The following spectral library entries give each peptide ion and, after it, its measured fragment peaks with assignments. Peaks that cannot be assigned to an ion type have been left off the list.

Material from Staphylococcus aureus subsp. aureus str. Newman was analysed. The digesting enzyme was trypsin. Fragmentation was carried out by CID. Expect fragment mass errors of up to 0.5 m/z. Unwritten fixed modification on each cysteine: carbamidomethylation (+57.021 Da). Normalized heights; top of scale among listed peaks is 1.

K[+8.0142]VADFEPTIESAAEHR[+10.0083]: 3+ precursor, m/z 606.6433
322.3 / 0.11 = y2
340.8 / 0.11 = y6^2 or b6-H2O^2
451.3 / 0.11 = y3
522.3 / 0.39 = y4
560.7 / 0.37 = y10^2
593.4 / 0.26 = y5
680.3 / 0.55 = y6
698.6 / 0.49 = y12^2
756.5 / 0.12 = y13^2
792.0 / 1.00 = y14^2
809.4 / 0.51 = y7
810.5 / 0.09 = y7 iso1
841.4 / 0.50 = y15^2
896.5 / 0.23 = b8
1009.6 / 0.14 = b9
How sure: 99%